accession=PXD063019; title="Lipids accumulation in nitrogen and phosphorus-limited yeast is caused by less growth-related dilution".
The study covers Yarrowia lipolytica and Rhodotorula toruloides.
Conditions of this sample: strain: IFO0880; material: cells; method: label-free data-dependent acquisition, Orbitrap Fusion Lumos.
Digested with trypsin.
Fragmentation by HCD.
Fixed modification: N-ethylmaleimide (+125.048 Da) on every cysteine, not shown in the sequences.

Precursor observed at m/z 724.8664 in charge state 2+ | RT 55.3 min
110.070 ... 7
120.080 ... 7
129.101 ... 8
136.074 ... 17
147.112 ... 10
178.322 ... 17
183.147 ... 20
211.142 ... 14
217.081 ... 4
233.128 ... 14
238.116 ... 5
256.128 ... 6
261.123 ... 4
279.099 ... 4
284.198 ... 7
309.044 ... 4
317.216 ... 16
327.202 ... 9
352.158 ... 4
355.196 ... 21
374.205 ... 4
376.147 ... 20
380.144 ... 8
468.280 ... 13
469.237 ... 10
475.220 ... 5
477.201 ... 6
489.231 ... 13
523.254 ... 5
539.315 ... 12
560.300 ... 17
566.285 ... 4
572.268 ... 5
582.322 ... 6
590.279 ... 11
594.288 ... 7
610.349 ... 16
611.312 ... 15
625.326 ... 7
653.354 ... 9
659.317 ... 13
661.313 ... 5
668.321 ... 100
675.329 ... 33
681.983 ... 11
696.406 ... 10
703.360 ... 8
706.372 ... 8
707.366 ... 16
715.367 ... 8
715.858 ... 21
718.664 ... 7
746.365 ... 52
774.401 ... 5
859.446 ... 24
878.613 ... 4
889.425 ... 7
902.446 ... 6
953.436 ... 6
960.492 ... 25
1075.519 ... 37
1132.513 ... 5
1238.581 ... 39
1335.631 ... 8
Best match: LPYDTLAN(deam)GADGIK
Match confidence: almost certain, 99%
Monoisotopic mass: 1447.7195 Da
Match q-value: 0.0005
Order not shown by the fragments: G9-D11, G12-I13
Fragment ions:
mz,ion
147.11,y1
317.22,y3
560.30,y6
675.33,y7
746.37,y8
859.45,y9
960.49,y10
1075.52,y11
1238.58,y12
1335.63,y13
668.32,y13^2
211.14,b2
374.21,b3
489.23,b4
590.28,b5
703.36,b6
774.40,b7
889.43,b8
1132.51,b11
129.10,y1-18
659.32,y13-18^2
572.27,b5-18
183.15,a2
715.86,prec-18^2
217.08,internal DT
233.13,internal PY-28
261.12,internal PY
376.15,internal PYD
380.14,internal YDT
661.31,internal PYDTLA
136.07,imm Y